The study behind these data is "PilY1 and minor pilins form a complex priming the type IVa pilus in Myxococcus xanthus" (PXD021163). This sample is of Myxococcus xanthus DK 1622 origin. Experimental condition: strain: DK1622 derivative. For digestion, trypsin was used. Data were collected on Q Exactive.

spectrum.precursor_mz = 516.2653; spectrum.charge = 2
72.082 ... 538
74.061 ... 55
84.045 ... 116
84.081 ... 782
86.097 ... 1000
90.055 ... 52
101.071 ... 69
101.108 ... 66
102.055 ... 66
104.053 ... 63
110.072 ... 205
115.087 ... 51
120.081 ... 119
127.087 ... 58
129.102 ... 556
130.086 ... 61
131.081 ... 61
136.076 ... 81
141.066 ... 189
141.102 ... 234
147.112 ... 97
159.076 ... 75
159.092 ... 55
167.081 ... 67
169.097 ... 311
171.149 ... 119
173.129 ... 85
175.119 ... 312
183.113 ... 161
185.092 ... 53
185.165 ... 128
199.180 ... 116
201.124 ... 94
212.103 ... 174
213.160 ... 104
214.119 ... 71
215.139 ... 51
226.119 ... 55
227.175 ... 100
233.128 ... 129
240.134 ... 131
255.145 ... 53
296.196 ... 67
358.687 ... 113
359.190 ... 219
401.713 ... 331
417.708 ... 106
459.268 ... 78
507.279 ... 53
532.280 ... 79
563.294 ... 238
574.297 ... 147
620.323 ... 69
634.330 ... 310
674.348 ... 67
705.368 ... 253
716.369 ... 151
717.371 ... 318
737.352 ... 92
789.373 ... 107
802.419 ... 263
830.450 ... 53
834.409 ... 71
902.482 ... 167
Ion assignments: [(175.12, "y1"), (563.29, "y5"), (634.33, "y6"), (705.37, "y7"), (802.42, "y8"), (401.71, "y8++"), (159.08, "b2"), (255.15, "y2-NH3"), (141.07, "b2-H2O"), (212.10, "b3-H2O"), (131.08, "a2"), (240.13, "APA internal"), (74.06, "immonium T"), (120.08, "immonium F")]
Top hit: GTAPAAGFSPR (prob. 0.99)
Chemical formula: C45H70N14O14; Theoretical neutral mass: 1030.5196 Da; Error: -3.4 ppm; Intensity explained: 25%; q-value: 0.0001; From protein: YdhG-like domain-containing protein (MXAN_2489, Q1D9G5); Precursor neutral mass: 1030.516 Da; Order not fixed by the main ion series: G1-T2, G7-P10